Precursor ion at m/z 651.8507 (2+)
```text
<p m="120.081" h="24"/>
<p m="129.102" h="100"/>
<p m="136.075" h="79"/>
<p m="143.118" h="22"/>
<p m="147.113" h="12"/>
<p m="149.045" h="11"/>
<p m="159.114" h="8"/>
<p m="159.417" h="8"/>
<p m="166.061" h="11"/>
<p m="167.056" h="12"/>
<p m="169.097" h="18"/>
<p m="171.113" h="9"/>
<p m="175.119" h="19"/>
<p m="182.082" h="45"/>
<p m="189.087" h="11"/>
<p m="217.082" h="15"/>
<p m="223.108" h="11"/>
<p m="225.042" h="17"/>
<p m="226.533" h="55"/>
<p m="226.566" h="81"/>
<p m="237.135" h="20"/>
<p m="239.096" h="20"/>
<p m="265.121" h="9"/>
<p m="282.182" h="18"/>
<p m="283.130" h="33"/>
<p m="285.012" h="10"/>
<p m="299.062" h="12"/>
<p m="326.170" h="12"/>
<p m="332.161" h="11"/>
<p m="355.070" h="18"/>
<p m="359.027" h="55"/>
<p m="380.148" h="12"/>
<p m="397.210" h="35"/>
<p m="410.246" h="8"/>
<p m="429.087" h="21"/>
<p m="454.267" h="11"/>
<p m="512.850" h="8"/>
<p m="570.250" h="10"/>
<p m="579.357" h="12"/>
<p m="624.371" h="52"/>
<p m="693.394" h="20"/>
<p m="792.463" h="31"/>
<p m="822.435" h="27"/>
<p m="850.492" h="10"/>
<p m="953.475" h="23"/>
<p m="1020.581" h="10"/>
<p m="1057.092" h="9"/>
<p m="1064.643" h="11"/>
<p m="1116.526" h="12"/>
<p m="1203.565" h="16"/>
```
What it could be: {"GLKPDIPALDTY": "85%"}
Mods: none
Backbone bonds with an ion: 5 of 11
Protein match: Elongation factor 2 (FOMPIDRAFT_1023239, S8E972)
Order not fixed by the main ion series: G1-L2, K3-I6, P7-A8, L9-D10
Assigned peaks:
```text
<p m="120.081" h="24"/> [none]
<p m="129.102" h="100"/> [none]
<p m="136.075" h="79"/> [imm Y]
<p m="143.118" h="22"/> [a2]
<p m="147.113" h="12"/> [none]
<p m="149.045" h="11"/> [none]
<p m="159.114" h="8"/> [none]
<p m="159.417" h="8"/> [none]
<p m="166.061" h="11"/> [none]
<p m="167.056" h="12"/> [none]
<p m="169.097" h="18"/> [none]
<p m="171.113" h="9"/> [b2]
<p m="175.119" h="19"/> [none]
<p m="182.082" h="45"/> [y1]
<p m="189.087" h="11"/> [none]
<p m="217.082" h="15"/> [none]
<p m="223.108" h="11"/> [none]
<p m="225.042" h="17"/> [none]
<p m="226.533" h="55"/> [none]
<p m="226.566" h="81"/> [none]
<p m="237.135" h="20"/> [none]
<p m="239.096" h="20"/> [none]
<p m="265.121" h="9"/> [y2-18]
<p m="282.182" h="18"/> [b3-17]
<p m="283.130" h="33"/> [y2]
<p m="285.012" h="10"/> [none]
<p m="299.062" h="12"/> [none]
<p m="326.170" h="12"/> [PDI internal]
<p m="332.161" h="11"/> [none]
<p m="355.070" h="18"/> [none]
<p m="359.027" h="55"/> [none]
<p m="380.148" h="12"/> [y3-18]
<p m="397.210" h="35"/> [DIPA internal]
<p m="410.246" h="8"/> [none]
<p m="429.087" h="21"/> [none]
<p m="454.267" h="11"/> [LKPD internal]
<p m="512.850" h="8"/> [none]
<p m="570.250" h="10"/> [none]
<p m="579.357" h="12"/> [none]
<p m="624.371" h="52"/> [b6]
<p m="693.394" h="20"/> [none]
<p m="792.463" h="31"/> [b8]
<p m="822.435" h="27"/> [none]
<p m="850.492" h="10"/> [none]
<p m="953.475" h="23"/> [none]
<p m="1020.581" h="10"/> [b10]
<p m="1057.092" h="9"/> [none]
<p m="1064.643" h="11"/> [none]
<p m="1116.526" h="12"/> [none]
<p m="1203.565" h="16"/> [none]
```

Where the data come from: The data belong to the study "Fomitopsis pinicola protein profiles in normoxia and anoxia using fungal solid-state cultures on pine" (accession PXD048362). Organism(s): Fomitopsis pinicola. Cleaved with trypsin. The experiment used Orbitrap Exploris 480 as its mass spectrometer.